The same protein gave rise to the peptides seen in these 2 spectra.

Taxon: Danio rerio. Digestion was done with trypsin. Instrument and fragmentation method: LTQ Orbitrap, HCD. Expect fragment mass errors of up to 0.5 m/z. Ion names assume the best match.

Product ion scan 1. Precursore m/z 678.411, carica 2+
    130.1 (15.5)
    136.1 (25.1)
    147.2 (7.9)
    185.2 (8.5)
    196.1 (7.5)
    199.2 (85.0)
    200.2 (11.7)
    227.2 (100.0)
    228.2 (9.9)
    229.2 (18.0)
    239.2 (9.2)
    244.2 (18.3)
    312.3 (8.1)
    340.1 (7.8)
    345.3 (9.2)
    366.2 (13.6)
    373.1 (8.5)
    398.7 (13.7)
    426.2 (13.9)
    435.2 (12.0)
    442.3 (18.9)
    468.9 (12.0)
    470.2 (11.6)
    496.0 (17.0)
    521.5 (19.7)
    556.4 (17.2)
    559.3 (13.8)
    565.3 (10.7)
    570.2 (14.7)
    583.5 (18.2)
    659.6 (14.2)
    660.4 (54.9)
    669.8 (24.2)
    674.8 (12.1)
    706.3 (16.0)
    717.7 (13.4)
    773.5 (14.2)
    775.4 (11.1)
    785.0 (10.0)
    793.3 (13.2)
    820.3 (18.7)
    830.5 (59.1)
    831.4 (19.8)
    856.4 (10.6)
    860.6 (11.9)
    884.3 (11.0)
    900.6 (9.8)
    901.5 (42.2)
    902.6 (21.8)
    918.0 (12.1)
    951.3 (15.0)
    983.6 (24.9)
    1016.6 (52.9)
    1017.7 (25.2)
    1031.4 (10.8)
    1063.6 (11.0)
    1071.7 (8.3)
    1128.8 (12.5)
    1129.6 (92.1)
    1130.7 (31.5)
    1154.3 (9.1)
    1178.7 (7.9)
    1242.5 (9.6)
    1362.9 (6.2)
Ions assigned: {"y1-NH3": 130.1, "y1": 147.2, "a2": 199.2, "b2": 227.2, "y2-NH3": 229.2, "a3": 312.3, "b3": 340.1, "y5": 559.3, "b6-H2O or y11^2+": 565.3, "b6": 583.5, "y6": 660.4, "y7": 773.5, "y8": 830.5, "y8 isotope": 831.4, "y9": 901.5, "y9 isotope": 902.6, "y10": 1016.6, "y10 isotope": 1017.7, "y11": 1129.6, "y11 isotope": 1130.7}
Leading candidate: LLLDAGITAELVK
Match confidence: 99%
Also possible: nothing close

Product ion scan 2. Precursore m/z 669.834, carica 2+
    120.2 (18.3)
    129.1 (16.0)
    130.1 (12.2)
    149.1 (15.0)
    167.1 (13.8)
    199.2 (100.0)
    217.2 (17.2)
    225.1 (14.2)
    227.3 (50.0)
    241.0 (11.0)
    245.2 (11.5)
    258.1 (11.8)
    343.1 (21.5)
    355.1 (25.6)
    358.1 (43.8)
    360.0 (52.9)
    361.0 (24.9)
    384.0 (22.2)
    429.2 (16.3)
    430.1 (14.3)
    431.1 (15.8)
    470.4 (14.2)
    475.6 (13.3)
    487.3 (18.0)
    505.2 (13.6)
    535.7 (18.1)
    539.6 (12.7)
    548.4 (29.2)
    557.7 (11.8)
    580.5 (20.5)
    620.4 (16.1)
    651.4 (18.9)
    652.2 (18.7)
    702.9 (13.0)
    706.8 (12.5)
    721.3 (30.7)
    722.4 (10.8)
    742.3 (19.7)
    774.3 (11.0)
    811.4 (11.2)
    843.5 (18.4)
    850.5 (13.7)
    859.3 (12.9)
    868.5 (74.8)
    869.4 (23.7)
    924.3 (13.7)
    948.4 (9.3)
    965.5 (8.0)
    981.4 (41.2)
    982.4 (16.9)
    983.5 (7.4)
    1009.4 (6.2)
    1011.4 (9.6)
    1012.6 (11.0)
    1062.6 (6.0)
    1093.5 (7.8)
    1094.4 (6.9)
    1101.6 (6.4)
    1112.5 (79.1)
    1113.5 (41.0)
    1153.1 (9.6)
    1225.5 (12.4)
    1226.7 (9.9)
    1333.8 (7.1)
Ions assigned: {"y1-H2O": 129.1, "a2": 199.2, "b2": 227.3, "y2-NH3": 245.2, "b3": 358.1, "y4-NH3": 431.1, "y5-H2O": 487.3, "y5": 505.2, "y7": 721.3, "y7 isotope": 722.4, "y8": 868.5, "y8 isotope": 869.4, "b9": 948.4, "y9": 981.4, "y9 isotope": 982.4, "y10": 1112.5, "y10 isotope": 1113.5, "y11": 1225.5, "y11 isotope": 1226.7}
Leading candidate: IIMLFTDGGEDK
Match confidence: 99%
Also possible: nothing close

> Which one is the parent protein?
Voltage-dependent calcium channel subunit alpha-2/delta-1a isoform X1 (cacna2d1a, A0A8M3ARM5).

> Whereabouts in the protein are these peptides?
IIMLFTDGGEDK (355-366), LLLDAGITAELVK (696-708).

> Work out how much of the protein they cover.
Coverage by residue: 25 of 1092 (2%).